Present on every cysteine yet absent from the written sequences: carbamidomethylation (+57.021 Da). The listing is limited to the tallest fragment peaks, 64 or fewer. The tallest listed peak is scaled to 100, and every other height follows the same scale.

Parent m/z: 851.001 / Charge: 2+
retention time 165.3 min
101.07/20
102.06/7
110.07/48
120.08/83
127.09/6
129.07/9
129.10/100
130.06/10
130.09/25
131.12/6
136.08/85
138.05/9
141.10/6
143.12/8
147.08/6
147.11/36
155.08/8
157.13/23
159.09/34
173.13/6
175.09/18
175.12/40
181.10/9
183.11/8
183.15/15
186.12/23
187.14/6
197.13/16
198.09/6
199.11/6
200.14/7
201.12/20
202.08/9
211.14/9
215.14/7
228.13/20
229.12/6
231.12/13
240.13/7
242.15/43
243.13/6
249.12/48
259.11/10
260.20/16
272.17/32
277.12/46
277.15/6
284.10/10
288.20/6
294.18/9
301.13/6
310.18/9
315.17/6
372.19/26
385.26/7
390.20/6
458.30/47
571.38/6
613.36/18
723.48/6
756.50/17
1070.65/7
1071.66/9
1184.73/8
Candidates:
1) EFLQINSLGKLPTLK (confident, 99%)
Measured neutral mass: 1699.987 Da
Residues the ladder does not order: E1-F2, Q4-I5, N6-L8, G9-K10, P12-T13
Annotated peaks: y1-H2O at 129.10; imm(F) at 120.08; a2 at 249.12; y4 at 458.30; b2 at 277.12; y1 at 147.11; b3-H2O at 372.19; y1-NH3 at 130.09; imm(Q) at 101.07; y7 at 756.50; y2 at 260.20; b2-H2O at 259.11; y10 isotope at 1071.66; a1 at 102.06; y10 at 1070.65; internal INS at 315.17; y5 at 571.38; b3 at 390.20

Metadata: The sample comes from Homo sapiens. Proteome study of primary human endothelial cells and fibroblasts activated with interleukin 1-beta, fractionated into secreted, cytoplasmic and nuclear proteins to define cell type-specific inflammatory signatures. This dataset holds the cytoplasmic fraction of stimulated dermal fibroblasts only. Sample details: material: primary fibroblasts; treatment: interleukin 1-beta; extract: cytoplasmic fraction; method: Q Exactive, data-dependent, label-free. Digest: trypsin. Frag. method: HCD.